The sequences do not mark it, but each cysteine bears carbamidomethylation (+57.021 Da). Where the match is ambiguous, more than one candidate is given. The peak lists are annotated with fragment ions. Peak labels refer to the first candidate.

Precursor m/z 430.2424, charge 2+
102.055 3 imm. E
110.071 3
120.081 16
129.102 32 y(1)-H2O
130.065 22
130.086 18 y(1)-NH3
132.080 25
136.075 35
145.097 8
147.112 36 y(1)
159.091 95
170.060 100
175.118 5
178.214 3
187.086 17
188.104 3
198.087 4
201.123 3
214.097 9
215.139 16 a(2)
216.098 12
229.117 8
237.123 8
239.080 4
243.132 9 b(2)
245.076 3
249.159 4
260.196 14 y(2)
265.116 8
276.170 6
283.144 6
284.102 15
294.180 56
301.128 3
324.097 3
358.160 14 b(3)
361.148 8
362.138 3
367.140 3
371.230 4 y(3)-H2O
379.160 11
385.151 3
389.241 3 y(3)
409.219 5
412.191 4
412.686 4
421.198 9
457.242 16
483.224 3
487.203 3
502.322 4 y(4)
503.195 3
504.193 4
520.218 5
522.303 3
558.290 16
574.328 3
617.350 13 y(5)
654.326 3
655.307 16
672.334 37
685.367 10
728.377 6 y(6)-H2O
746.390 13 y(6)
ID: LEDLELK
Confidence: 0.80
Could also be: IEDLELK - 0.20
The sequence fits with Ile and with Leu.
Neutral mass: 858.470 Da

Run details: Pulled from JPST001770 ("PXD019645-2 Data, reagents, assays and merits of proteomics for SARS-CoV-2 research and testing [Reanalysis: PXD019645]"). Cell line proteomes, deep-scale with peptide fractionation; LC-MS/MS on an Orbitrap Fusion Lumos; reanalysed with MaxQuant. The protease used was trypsin. Instrument used: Orbitrap Fusion Lumos.